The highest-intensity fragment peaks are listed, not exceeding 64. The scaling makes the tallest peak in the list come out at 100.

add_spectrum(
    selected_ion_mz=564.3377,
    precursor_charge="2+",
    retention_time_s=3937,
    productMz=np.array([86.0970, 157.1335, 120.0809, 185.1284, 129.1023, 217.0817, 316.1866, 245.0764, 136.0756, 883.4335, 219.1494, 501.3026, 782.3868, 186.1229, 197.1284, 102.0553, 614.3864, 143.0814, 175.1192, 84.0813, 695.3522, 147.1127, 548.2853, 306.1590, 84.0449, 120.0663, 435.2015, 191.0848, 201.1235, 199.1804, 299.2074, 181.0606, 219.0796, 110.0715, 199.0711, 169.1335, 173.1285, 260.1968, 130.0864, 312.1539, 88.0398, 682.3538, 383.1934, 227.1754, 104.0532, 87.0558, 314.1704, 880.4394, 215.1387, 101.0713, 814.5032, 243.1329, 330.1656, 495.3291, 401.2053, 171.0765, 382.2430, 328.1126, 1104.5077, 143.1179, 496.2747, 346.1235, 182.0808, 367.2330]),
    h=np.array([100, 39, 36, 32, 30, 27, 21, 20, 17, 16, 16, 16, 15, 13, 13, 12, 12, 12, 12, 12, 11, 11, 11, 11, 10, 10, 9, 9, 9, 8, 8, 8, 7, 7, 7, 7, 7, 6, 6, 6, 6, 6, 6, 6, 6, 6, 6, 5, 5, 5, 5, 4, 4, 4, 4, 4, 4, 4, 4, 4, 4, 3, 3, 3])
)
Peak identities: 86.0970 immonium L/I, 157.1335 a2, 185.1284 b2, 316.1866 y3, 501.3026 y5, 102.0553 y1-H2O, 614.3864 y6, 84.0813 immonium K-NH3, 84.0449 immonium E-H2O, 120.0663 y1, 201.1235 y2-H2O, 299.2074 internal LGK, 312.1539 internal LES-H2O, 383.1934 b4-H2O, 314.1704 b3, 814.5032 y8, 330.1656 internal LES, 401.2053 b4, 382.2430 internal GKPV, 496.2747 b5-H2O
Candidate peptides: {"ALESLLGKPVT": "99%"}
Modifications: none | Monoisotopic mass: 1126.6598 Da | Error: +0.9 ppm | Intensity explained: 43% | Bond coverage: 7 of 10 | Protein match: Phosphoglycerate kinase (GL50803_0090872, A8BGV6) | Position in protein: 84-94 | Organism: Giardia intestinalis

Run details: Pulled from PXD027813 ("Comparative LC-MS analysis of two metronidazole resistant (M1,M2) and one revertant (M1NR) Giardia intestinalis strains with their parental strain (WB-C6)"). Taxon: Giardia lamblia ATCC 50803. The sample: material: trophozoite cells; medium: TYI-S-33; strain: WB-C6; genotype: parental, metronidazole sensitive. Digest: trypsin. Spectra were recorded on Q Exactive Plus using HCD fragmentation.